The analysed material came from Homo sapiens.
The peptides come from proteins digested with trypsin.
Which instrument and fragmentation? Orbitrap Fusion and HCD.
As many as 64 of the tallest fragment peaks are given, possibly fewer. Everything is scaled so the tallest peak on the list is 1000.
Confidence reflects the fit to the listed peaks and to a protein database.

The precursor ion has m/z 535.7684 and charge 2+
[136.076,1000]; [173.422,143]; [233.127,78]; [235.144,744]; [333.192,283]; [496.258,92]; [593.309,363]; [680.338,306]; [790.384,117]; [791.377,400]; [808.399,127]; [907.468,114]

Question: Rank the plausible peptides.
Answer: YVQSPYWK
Estimated probability: 99%
Other candidates: nothing close

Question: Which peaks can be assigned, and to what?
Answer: 136.08 immonium Y | 235.14 a2+ | 333.19 y2+ | 496.26 y3+ | 593.31 y4+ | 680.34 y5+ | 790.38 y6-H2O+ | 791.38 y6-NH3+ | 808.40 y6+ | 907.47 y7+

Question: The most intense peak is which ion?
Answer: The ion immonium Y gives the peak at m/z 136.076; it corresponds to the immonium ion of tyrosine.

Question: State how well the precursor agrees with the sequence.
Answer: Theoretical m/z 535.7689; mass error -1.0 ppm.

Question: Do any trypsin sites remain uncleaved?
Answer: No, none.

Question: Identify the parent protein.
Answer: Protein furry homolog-like (FRYL, O94915), residues 2233 to 2240.